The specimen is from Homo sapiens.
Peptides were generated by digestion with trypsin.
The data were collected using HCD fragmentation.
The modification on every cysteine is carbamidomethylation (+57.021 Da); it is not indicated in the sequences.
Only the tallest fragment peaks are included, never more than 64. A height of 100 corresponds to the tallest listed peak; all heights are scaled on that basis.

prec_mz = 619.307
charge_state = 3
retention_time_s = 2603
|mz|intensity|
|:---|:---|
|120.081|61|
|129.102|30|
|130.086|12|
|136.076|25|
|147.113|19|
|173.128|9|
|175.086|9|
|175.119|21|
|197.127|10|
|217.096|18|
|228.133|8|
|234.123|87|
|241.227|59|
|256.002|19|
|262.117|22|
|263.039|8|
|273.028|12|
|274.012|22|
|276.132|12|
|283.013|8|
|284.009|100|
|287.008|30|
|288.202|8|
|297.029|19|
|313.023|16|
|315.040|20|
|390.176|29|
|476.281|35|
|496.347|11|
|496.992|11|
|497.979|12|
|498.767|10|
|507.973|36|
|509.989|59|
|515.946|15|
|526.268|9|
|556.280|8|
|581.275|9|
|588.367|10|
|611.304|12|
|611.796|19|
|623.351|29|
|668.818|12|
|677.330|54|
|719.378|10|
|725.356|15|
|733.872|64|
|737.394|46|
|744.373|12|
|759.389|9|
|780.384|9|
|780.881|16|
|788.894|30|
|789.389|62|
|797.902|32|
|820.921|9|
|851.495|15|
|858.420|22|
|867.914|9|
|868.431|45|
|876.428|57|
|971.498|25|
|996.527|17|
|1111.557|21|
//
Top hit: NFQLNQDKMNFSTLR, 99%
Mods: none; Molecular formula: C80H126N24O25S; Calculated mass: 1854.9047 Da; Matched intensity: 49%; Backbone bonds with an ion: 11 of 14; Species: Homo sapiens; Precursor neutral mass: 1854.899 Da
Peak labels: y1 at 175.12 | y2 at 288.20 | y4 at 476.28 | y5 at 623.35 | y6 at 737.39 | y7 at 868.43 | y8 at 996.53 | y8(2+) at 498.77 | y9 at 1111.56 | y9(2+) at 556.28 | y11(2+) at 677.33 | y12(2+) at 733.87 | y13(2+) at 797.90 | b2 at 262.12 | b3 at 390.18 | y6-H2O at 719.38 | y10-H2O(2+) at 611.30 | y10-NH3(2+) at 611.80 | y11-NH3(2+) at 668.82 | y12-NH3(2+) at 725.36 | y13-H2O(2+) at 788.89 | y13-NH3(2+) at 789.39 | a2 at 234.12 | internal LN at 228.13 | internal FQ at 276.13 | F immonium at 120.08